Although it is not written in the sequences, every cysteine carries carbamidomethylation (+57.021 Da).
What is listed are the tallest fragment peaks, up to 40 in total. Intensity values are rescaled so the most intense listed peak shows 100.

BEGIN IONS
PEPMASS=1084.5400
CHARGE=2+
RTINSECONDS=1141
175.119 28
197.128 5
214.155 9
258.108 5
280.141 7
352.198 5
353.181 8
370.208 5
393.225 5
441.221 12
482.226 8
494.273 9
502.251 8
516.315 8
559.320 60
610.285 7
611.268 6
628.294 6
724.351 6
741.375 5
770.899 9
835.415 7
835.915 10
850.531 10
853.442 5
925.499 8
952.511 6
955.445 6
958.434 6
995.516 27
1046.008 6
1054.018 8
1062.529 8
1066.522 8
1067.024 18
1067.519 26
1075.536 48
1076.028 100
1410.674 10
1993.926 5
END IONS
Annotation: y1 (175.119), y3 (441.221), y8 (925.499), y14²⁺ (770.899), y15²⁺ (835.415), b3 (370.208), b5 (628.294), b6 (741.375), b18 (1993.926), y17-NH3²⁺ (955.445), b3-H2O (352.198), b3-NH3 (353.181), b4-NH3 (482.226), b5-H2O (610.285), b5-NH3 (611.268), b6-NH3 (724.351), b13-NH3 (1410.674), a2 (214.155), prec-H2O²⁺ (1075.536), prec-NH3²⁺ (1076.028), internal-QE (258.108), y15²⁺ isotope (835.915)
Call: QIQEEITGNTEALSGRHER
Confidence in the match: high, 90%
Modified residues: none
Molecular formula: C88H146N30O34
Calculated monoisotopic mass: 2167.0618 Da
Neutral mass: 2167.065 Da
Order taken from the database: Q1-Q3, T7-E11, A12-R16, H17-E18

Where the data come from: Organism: Homo sapiens. The sample: material: lung tissue; clinical group: adjacent non-tumor lung; method: label-free LC-MS/MS, Q Exactive, basic reversed-phase fractionation; fraction: bRPLC fraction 07. Enzyme used for proteolysis: trypsin. Peptide fragmentation: HCD.